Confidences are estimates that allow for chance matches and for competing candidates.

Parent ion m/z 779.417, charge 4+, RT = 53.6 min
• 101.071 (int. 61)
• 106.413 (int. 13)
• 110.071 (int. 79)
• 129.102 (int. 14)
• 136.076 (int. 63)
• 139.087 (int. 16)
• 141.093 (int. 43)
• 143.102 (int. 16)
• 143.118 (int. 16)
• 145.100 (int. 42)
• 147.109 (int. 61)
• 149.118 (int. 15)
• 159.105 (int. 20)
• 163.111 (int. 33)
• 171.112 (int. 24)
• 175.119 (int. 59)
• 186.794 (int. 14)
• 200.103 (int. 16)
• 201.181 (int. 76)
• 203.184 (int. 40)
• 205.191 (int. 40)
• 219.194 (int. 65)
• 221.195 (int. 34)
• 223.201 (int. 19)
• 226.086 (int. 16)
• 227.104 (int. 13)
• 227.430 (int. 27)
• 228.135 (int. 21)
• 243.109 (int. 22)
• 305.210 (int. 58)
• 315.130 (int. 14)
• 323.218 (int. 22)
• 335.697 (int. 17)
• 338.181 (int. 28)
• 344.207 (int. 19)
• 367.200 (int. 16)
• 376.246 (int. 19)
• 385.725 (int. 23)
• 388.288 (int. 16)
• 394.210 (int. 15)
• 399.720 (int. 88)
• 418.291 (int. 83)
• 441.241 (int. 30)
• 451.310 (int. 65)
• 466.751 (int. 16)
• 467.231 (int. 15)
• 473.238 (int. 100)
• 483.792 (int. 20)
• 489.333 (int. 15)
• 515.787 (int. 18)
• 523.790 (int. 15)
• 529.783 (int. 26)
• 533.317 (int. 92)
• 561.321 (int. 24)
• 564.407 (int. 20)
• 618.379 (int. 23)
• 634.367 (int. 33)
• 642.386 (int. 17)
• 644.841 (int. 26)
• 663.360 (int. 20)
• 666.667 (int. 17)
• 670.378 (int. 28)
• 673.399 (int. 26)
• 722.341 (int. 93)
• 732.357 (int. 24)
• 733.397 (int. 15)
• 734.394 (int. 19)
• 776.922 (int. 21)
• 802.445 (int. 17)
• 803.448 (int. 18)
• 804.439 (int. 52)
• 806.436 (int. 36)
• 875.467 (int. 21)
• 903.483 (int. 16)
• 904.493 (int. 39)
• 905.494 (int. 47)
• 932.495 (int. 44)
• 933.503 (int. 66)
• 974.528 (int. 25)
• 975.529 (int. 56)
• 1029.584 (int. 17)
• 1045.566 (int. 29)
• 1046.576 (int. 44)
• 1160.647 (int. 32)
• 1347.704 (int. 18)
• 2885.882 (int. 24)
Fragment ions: y1 (175.119) | y2 (338.181) | y3 (467.231) | y6 (722.341) | y8²⁺ (634.367) | y11²⁺ (776.922) | b1 (418.291) | b2 (533.317) | b3 (670.378) | b3²⁺ (335.697) | b4²⁺ (399.720) | b5²⁺ (473.238) | b6²⁺ (529.783) | b9²⁺ (732.357) | a3 (642.386) | imm(Q) (101.071) | imm(H) (110.071) | imm(Y) (136.076) | intact tag (305.210)
Rank 1: [iTRAQ8plex]-LDHQM[Oxidation]IFEEVIGDLK[iTRAQ8plex]PGTEYR (almost certain, 99%)
Mods: an iTRAQ 8-plex tag on the N-terminus, oxidation on M5 and an iTRAQ 8-plex tag on K15
Calculated monoisotopic mass: 3113.6317 Da
Share of listed intensity explained: 35%
Backbone bonds with an ion: 13 of 20
Residues the ladder does not order: F7-E9, I11-D13, L14-K15, P16-T18

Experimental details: Species of origin: Capra hircus. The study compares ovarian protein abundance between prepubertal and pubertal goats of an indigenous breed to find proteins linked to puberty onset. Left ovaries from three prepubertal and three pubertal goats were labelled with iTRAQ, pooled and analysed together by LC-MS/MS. Recorded for this sample: strain: Anhui white goat; material: ovary; itraq mix: prepubertal and pubertal ovaries. Peptides were produced with trypsin as the protease. The peptides were measured on Q Exactive HF.